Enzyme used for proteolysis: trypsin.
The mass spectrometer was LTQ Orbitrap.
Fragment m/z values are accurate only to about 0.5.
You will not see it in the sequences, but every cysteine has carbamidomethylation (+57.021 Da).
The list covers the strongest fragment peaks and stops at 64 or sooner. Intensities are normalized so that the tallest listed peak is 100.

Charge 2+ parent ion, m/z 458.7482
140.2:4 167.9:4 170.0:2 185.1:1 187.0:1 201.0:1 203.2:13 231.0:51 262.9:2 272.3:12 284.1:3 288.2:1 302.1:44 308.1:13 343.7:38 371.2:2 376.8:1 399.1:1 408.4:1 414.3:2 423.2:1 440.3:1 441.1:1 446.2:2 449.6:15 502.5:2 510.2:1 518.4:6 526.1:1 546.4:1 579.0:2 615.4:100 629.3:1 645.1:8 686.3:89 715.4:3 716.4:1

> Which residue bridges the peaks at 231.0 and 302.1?
The interval measures 71.1 and matches alanine (A), residue mass 71.0.

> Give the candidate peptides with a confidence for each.
1. TEAPFVPR (0.99)

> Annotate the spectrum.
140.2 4 unassigned
167.9 4 unassigned
170.0 2 unassigned
185.1 1 unassigned
187.0 1 unassigned
201.0 1 unassigned
203.2 13 a2
231.0 51 b2
262.9 2 unassigned
272.3 12 y2
284.1 3 b3-H2O
288.2 1 unassigned
302.1 44 b3
308.1 13 y5^2
343.7 38 y6^2
371.2 2 unassigned
376.8 1 unassigned
399.1 1 unassigned
408.4 1 unassigned
414.3 2 unassigned
423.2 1 unassigned
440.3 1 unassigned
441.1 1 unassigned
446.2 2 unassigned
449.6 15 p-H2O^2
502.5 2 unassigned
510.2 1 unassigned
518.4 6 y4
526.1 1 unassigned
546.4 1 unassigned
579.0 2 unassigned
615.4 100 y5
629.3 1 unassigned
645.1 8 b6
686.3 89 y6
715.4 3 unassigned
716.4 1 unassigned

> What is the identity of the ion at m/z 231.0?
The identity of the m/z 231.0 peak is b2: the first 2 residues (TE), charge 1+.

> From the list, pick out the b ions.
b2, b3 and b6.

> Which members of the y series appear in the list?
y2, y4, y5 and y6.